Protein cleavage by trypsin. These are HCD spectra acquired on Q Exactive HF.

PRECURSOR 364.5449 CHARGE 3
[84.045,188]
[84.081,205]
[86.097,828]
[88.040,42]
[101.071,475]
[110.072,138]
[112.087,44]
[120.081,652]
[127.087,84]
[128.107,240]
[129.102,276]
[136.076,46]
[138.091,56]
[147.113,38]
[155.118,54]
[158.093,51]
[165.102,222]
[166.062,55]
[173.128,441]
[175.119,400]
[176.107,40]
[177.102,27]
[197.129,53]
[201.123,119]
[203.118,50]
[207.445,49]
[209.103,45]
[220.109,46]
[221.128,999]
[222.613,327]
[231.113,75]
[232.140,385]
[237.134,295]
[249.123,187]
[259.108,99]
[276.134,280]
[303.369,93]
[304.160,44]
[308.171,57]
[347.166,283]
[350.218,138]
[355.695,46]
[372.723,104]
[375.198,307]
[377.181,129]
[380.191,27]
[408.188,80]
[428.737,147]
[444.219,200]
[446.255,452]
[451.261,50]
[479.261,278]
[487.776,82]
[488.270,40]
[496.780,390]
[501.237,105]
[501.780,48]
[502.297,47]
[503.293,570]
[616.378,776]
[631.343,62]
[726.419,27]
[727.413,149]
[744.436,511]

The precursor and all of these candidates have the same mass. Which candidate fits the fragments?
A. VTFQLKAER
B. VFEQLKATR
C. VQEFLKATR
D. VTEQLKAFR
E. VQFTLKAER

A fits best.

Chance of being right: 99%
Marked peaks: 84.045 is immonium E-18, 84.081 is immonium K-17, 86.097 is immonium L/I, 101.071 is immonium Q, 112.087 is immonium R-17, 120.081 is immonium F, 158.093 is y1-17, 173.128 is a2, 175.119 is y1, 201.123 is b2, 221.128 is internal TF-28, 231.113 is internal TF-18, 249.123 is internal TF, 276.134 is internal FQ, 304.160 is y2, 372.723 is y6^2, 375.198 is y3, 377.181 is internal TFQ, 446.255 is y7^2, 487.776 is y8-18^2, 488.270 is y8-17^2, 496.780 is y8^2, 503.293 is y4, 616.378 is y5, 726.419 is y6-18, 727.413 is y6-17, 744.436 is y6